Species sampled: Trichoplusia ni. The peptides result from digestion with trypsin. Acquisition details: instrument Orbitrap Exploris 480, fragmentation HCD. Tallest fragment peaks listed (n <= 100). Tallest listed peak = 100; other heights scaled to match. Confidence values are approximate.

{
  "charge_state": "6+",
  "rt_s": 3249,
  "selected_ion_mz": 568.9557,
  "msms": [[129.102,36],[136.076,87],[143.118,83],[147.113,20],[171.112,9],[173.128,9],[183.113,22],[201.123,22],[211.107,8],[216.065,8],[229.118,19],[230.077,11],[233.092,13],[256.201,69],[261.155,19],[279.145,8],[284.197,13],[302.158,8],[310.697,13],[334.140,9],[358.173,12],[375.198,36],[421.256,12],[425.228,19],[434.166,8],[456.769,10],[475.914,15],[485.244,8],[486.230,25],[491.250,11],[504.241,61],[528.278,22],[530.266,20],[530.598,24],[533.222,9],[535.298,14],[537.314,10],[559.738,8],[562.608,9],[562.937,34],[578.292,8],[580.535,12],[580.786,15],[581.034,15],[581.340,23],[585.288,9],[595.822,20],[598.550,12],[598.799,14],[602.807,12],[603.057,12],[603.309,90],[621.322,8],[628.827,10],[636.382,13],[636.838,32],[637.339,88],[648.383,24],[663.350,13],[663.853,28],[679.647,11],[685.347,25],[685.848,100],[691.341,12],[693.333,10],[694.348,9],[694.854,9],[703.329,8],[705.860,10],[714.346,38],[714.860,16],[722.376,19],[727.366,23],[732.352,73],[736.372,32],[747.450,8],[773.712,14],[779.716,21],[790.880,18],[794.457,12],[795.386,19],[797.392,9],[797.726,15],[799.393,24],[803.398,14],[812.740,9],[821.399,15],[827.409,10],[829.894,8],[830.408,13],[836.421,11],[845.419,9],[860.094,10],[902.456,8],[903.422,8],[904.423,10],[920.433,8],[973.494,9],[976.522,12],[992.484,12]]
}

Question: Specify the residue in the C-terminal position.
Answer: K (lysine).

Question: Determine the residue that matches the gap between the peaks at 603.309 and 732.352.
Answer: For a gap of 129.043, the match is glutamate (E), with residue mass 129.043.

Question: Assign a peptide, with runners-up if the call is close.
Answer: (cam)-LIHNLVNDQHTNSDHKPTNTVAAVEVENNK - very likely

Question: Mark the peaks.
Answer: 129.102 = y1-H2O, 143.118 = a1, 147.113 = y1, 171.112 = b1, 173.128 = int. TV-CO, 183.113 = int. TV-H2O, 201.123 = int. TV, 211.107 = int. VE-H2O, 229.118 = int. VE, 230.077 = int. ND, 256.201 = a2, 261.155 = y2, 284.197 = b2, 302.158 = y5++, 358.173 = y3-NH3, 375.198 = y3, 421.256 = b3, 486.230 = y4-H2O, 504.241 = y4, 535.298 = b4, 603.309 = y5, 621.322 = b10++, 648.383 = b5, 685.848 = y13-H2O++, 694.854 = y13++, 714.346 = y6-H2O, 732.352 = y6, 747.450 = b6, 779.716 = b20+++, 812.740 = b21+++, 829.894 = b14++, 836.421 = b22+++, 860.094 = b23+++, 902.456 = y8, 973.494 = y9, 976.522 = b8

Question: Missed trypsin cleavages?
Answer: It has none.